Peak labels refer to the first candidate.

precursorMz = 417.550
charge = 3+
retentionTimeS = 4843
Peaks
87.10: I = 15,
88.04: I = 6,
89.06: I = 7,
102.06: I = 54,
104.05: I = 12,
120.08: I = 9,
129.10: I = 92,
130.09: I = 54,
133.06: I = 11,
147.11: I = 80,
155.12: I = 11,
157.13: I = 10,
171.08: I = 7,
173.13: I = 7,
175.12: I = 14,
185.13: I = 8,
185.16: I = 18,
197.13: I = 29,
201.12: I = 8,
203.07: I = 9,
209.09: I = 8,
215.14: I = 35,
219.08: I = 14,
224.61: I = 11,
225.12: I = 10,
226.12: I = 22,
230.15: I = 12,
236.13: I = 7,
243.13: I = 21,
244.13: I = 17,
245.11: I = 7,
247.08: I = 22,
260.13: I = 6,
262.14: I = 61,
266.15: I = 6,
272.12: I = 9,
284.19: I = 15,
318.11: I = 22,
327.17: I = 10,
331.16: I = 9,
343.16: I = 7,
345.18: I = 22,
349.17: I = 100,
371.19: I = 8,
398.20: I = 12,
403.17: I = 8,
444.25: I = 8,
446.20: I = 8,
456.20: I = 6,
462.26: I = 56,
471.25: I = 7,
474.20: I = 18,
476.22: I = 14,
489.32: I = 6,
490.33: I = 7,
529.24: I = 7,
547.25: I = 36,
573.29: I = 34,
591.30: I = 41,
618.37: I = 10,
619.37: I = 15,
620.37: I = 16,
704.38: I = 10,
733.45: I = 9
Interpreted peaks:
m/z 147.11: y(1) +K
m/z 262.14: y(2) +D
m/z 349.17: y(3) +S
m/z 462.26: y(4) +L
m/z 591.30: y(5) +E
m/z 704.38: y(6) +L
m/z 230.15: b(2) +TK
m/z 345.18: b(3) +D
m/z 476.22: b(4) +M
m/z 547.25: b(5) +A
m/z 129.10: y(1)-H2O
m/z 130.09: y(1)-NH3
m/z 244.13: y(2)-H2O
m/z 245.11: y(2)-NH3
m/z 331.16: y(3)-H2O
m/z 444.25: y(4)-H2O
m/z 573.29: y(5)-H2O
m/z 327.17: b(3)-H2O
m/z 529.24: b(5)-H2O
m/z 157.13: internal AL-CO
m/z 173.13: internal LS-CO
m/z 185.13: internal AL
m/z 201.12: internal LS
m/z 203.07: internal SD
m/z 215.14: internal LE-CO
m/z 219.08: internal DM-CO
m/z 225.12: internal LE-H2O
m/z 243.13: internal LE
m/z 247.08: internal DM
m/z 318.11: internal DMA
m/z 446.20: internal KDMA
m/z 88.04: immonium D
m/z 102.06: immonium E
m/z 104.05: immonium M
Interpretation: TKDMALELSDK - 99%
PTMs: none; Calculated monoisotopic mass: 1249.6224 Da; Bonds covered: 9 of 10; From protein: ATP-dependent Clp protease ATP-binding subunit ClpC1 (clpC1, A0R574); Position in protein: 744-754; Species: Mycolicibacterium smegmatis; Observed mass: 1249.628 Da; Order taken from the database: T1-K2

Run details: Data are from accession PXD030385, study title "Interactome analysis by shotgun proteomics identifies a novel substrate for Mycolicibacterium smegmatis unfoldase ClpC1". Material from Mycolicibacterium smegmatis MC2 155 was analysed. The sample: strain: MC2155; treatment: anti-FLAG co-immunoprecipitation. The digest was prepared with trypsin. Acquisition instrument: Q Exactive.